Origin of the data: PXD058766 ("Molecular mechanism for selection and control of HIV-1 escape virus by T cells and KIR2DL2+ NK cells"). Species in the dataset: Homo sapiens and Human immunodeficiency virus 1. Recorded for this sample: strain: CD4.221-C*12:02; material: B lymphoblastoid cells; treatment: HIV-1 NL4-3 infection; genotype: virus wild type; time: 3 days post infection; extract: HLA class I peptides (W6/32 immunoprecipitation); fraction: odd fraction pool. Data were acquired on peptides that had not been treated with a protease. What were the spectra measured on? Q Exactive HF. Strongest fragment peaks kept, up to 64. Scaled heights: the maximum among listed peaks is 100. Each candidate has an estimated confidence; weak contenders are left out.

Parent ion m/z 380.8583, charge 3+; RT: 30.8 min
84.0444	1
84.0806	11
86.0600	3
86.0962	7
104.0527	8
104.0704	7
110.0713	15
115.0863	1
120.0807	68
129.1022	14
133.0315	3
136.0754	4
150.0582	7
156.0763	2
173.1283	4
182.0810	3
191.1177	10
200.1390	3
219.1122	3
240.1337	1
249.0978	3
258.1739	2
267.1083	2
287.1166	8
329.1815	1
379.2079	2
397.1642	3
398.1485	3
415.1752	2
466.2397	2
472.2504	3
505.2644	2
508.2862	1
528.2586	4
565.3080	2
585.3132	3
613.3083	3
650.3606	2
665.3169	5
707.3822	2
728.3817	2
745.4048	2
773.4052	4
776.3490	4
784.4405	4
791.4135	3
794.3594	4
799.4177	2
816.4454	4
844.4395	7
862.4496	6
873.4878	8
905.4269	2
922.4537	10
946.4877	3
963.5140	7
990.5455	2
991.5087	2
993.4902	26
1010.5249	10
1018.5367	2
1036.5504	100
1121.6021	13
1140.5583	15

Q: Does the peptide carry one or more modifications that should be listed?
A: No, nothing to report.

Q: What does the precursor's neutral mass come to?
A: The m/z less the proton mass (1.00728), all multiplied by 3, is 1139.553 Da.

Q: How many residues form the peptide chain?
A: 9 residues long.

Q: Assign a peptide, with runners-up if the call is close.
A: FAKEHLQHM (confident, 99%)

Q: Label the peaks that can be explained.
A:
- y1, 150.0582
- y2, 287.1166
- y3, 415.1752
- y4, 528.2586
- y5, 665.3169
- y6, 794.3594
- y7, 922.4537
- y8, 993.4902
- b2, 219.1122
- b5, 613.3083
- b8, 991.5087
- y3-H2O, 397.1642
- y3-NH3, 398.1485
- y6-H2O, 776.3490
- y7-NH3, 905.4269
- a2, 191.1177
- a5, 585.3132
- a8, 963.5140
- precursor, 1140.5583
- int AK, 200.1390
- int EH-H2O, 249.0978
- int EH, 267.1083
- int AKE, 329.1815
- int HLQ, 379.2079
- int AKEH, 466.2397
- int KEHL, 508.2862
- Imm-E-H2O, 84.0444
- Imm-K-NH3, 84.0806
- Imm-L/I, 86.0962
- Imm-M, 104.0527
- Imm-H, 110.0713
- Imm-F, 120.0807

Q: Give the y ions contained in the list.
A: y1, y2, y3, y4, y5, y6, y7 and y8.

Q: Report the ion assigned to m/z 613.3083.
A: What appears at m/z 613.3083 is b5, namely the first 5 residues (FAKEH), charge 1+.

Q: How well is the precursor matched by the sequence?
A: Calculation gives m/z 380.8588, hence an error of -1.3 ppm.

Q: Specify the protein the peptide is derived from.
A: Succinate dehydrogenase assembly factor 2, mitochondrial (SDHAF2, Q9NX18, Homo sapiens), residues 89 to 97.